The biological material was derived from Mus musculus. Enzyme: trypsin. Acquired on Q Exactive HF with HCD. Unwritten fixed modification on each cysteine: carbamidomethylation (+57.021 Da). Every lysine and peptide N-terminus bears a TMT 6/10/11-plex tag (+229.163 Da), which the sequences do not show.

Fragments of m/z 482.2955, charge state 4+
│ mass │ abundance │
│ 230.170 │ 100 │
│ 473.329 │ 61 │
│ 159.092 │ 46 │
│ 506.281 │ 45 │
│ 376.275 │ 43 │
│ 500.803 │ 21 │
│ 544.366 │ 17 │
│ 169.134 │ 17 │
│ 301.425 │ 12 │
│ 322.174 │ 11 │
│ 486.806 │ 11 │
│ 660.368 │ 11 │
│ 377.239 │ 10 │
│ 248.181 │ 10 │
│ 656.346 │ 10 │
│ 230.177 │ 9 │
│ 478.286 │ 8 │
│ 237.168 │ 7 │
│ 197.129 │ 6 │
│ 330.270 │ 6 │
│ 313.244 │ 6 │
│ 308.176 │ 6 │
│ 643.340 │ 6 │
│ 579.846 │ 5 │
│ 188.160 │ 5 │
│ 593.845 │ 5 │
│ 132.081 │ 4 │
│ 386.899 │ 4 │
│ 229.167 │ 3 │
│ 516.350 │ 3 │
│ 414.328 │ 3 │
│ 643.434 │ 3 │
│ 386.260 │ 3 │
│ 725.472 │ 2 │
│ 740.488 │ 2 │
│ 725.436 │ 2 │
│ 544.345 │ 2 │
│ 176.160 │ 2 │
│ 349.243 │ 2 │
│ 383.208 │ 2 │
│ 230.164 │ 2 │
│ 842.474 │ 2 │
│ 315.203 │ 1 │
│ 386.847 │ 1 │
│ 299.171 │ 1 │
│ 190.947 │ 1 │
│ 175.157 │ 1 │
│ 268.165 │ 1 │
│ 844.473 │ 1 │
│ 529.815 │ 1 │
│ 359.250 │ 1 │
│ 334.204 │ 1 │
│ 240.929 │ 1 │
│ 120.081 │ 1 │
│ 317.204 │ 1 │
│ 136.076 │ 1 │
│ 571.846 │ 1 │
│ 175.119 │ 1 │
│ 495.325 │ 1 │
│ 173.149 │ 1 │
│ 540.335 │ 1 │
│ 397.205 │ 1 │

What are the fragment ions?
120.081 [immonium F] | 159.092 [immonium W] | 169.134 [PV-CO internal] | 197.129 [PV internal] | 230.170 [intact tag] | 237.168 [y2²⁺] | 268.165 [PVA internal] | 322.174 [b3²⁺] | 334.204 [b4³⁺] | 349.243 [a1] | 359.250 [y1-NH3] | 376.275 [y1] | 377.239 [b1] | 383.208 [WPV internal] | 473.329 [y2] | 478.286 [a2] | 495.325 [HK internal] | 500.803 [b4²⁺] | 506.281 [b2] | 516.350 [KW-CO internal] | 544.345 [KW internal] | 544.366 [y3] | 593.845 [b5²⁺] | 643.340 [b3] | 643.434 [y4] | 740.488 [y5]

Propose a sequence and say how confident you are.
#1 FEHKWPVAPK (confidence 99%)

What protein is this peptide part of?
Leucine-rich repeat-containing protein 7 (Lrrc7, Q80TE7), residues 613 to 622.

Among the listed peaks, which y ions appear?
y1, y2, y3, y4 and y5.

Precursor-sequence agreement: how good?
Referenced to the computed m/z of 482.2947, the error is +1.7 ppm.

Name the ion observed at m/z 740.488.
Identity of m/z 740.488: y5 - the last 5 residues (PVAPK), charge 1+.